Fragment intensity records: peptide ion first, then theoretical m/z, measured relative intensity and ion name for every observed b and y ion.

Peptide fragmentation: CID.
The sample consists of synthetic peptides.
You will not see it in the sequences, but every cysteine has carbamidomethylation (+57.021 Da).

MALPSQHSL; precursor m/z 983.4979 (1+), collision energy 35
356.193 8 y3
484.251 2 y4
571.283 3 y5
628.312 5 b6
668.336 100 y6
765.371 40 b7
781.420 30 y7
852.457 39 y8

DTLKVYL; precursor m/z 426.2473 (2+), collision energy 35
132.102 15 y1
217.082 40 b2
279.168 2 b5^2
295.165 17 y2
318.210 2 y5^2
330.166 6 b3
360.700 7 b6^2
368.734 5 y6^2
394.234 15 y3
458.261 5 b4
522.329 40 y4
557.329 17 b5
635.413 100 y5
720.393 69 b6

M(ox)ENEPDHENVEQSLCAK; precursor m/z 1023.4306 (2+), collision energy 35
378.181 24 y3
391.128 6 b3
491.265 11 y4
520.171 28 b4
578.297 32 y5
617.224 1 b5
657.809 10 y11^2
670.757 4 b11^2
706.355 31 y6
715.322 3 y12^2
732.250 8 b6
734.786 5 b12^2
763.849 49 y13^2
778.302 5 b13^2
828.370 6 y14^2
834.844 3 b14^2
835.398 49 y7
869.309 23 b7
885.392 65 y15^2
914.859 7 b15^2
934.466 31 y8
949.913 10 y16^2
950.378 12 b16^2
998.352 19 b8
1048.509 42 y9
1112.395 13 b9
1177.552 36 y10
1211.463 35 b10
1314.611 57 y11
1340.506 30 b11
1429.638 7 y12
1468.564 23 b12
1526.690 100 y13
1555.597 6 b13
1655.733 5 y14
1668.681 12 b14
1769.776 2 y15
1828.711 6 b15
1899.748 2 b16

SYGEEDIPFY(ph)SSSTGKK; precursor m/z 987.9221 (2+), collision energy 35
437.167 1 b4
520.309 1 y5
566.209 2 b5
591.266 3 y10^2
607.341 2 y6
647.808 2 y11^2
681.236 7 b6
694.373 5 y7
769.842 2 y13^2
794.320 13 b7
862.874 14 y15^2
937.403 4 y8
944.406 1 y16^2
1038.442 1 b9
1084.471 4 y9
1181.524 100 y10
1281.471 2 b10
1294.608 13 y11
1409.635 5 y12
1538.677 1 y13